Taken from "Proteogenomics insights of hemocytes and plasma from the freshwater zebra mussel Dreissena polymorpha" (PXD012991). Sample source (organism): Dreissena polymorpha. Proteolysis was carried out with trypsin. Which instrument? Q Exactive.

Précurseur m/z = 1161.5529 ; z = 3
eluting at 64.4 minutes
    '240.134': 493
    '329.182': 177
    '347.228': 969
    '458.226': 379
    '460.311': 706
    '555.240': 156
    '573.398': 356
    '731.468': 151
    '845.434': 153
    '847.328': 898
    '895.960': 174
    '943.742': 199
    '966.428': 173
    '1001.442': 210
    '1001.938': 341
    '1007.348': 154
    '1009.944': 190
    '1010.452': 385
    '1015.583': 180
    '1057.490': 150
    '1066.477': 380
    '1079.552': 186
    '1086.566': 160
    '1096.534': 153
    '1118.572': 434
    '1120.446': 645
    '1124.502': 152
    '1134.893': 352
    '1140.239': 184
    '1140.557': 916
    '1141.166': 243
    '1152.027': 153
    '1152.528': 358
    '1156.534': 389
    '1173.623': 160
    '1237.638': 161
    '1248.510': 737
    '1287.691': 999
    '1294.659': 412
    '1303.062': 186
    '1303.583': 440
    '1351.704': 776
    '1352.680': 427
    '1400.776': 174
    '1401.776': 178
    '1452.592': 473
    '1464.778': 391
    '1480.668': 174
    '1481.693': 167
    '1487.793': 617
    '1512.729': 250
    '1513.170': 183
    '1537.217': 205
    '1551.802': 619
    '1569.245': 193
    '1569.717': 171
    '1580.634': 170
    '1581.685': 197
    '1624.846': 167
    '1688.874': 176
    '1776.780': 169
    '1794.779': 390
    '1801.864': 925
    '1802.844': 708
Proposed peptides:
* KEAENC[Carbamidomethyl]DC[Carbamidomethyl]LQGFQLTHSLGGGTGSGM[Oxidation]GTLLISK (confidence 0.99)
Formula: C144H236N42O52S3
Calculated mass: 3481.6276 Da
Share of listed intensity explained: 62%
Bonds covered: 20 of 32
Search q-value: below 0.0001
Protein match: Tubulin beta chain (DPMN_082856, A0A9D3Y8V0)
Taxon: Dreissena polymorpha
Residues whose order the peaks leave open: K1-A3, N5-D7, G11-F12, L14-T15, T22-G25, G27-T28, I31-K33
Labelled peaks: 240.134 b2-H2O | 329.182 b3 | 347.228 y3 | 458.226 b4 | 460.311 y4 | 555.240 b5-NH3 | 573.398 y5 | 731.468 y7 | 847.328 b7 | 966.428 b16^2 | 1001.442 b17-NH3^2 | 1001.938 b17-NH3^2 iso1 | 1007.348 b8 | 1009.944 b17^2 | 1010.452 b17^2 iso1 | 1015.583 y11-CH4SO | 1057.490 b18-H2O^2 | 1066.477 b18^2 | 1120.446 b9 | 1152.027 b21^2 | 1152.528 b21^2 iso1 | 1237.638 y13 | 1248.510 b10 | 1287.691 y15-CH4SO | 1294.659 y14 | 1303.062 b25^2 | 1351.704 y15 | 1400.776 y16-CH4SO | 1401.776 y16-CH4SO iso1 | 1452.592 b12 | 1464.778 y16 | 1551.802 y17 | 1569.245 y30-NH3^2 | 1580.634 b13 | 1688.874 y18 | 1776.780 b15-H2O | 1794.779 b15